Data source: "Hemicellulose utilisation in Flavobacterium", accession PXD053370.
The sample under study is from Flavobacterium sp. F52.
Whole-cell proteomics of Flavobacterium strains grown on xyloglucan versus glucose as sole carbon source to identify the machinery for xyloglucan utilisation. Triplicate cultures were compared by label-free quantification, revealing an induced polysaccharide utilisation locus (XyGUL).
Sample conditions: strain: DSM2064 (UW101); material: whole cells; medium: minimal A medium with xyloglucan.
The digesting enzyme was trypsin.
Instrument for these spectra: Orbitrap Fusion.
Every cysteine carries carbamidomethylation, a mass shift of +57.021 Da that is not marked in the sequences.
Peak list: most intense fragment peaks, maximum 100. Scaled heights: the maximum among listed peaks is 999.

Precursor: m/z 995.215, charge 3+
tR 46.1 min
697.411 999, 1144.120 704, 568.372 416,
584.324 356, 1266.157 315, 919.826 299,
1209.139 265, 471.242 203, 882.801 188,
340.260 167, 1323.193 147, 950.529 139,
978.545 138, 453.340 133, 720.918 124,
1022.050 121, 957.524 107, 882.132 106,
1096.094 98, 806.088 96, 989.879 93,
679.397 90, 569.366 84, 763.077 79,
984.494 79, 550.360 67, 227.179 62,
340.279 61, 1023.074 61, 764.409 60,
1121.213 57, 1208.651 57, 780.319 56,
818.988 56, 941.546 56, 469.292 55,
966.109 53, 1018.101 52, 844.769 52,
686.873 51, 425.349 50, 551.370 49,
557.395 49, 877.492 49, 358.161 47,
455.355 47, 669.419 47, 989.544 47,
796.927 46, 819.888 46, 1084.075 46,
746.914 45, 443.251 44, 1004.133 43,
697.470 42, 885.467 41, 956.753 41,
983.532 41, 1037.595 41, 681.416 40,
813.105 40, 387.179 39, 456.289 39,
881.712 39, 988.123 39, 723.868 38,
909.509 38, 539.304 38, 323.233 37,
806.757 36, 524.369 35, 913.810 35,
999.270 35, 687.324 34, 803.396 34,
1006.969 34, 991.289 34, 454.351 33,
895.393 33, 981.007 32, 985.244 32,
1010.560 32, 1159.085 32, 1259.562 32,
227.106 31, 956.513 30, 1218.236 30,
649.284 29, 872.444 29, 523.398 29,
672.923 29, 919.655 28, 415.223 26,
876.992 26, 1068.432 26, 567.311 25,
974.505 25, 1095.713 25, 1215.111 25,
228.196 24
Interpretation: LLILDEPFSGFDPVNANVIKDEILALK, 0.90
Mods: none
Formula: C139H223N31O41
Calculated mass: 2982.6318 Da
Explained intensity: 54%
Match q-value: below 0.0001
Measured neutral mass: 2982.623 Da
Peak annotations:
697.411 b6
1144.120 y21++
568.372 b5
1266.157 y23++
919.826 y25+++
471.242 int. ILDE
340.260 b3
978.545 y18++
453.340 b4
720.918 y13++
1022.050 y19++
957.524 y26+++
882.132 y24+++
989.879 parent-NH3+++ isotope
679.397 b6-H2O
550.360 b5-H2O
227.179 b2
1208.651 y22++
818.988 y15++
941.546 b8
425.349 a4
557.395 y5
358.161 int. LDE
669.419 y6-NH3
989.544 parent-NH3+++
456.289 y8-H2O++
1010.560 b9-H2O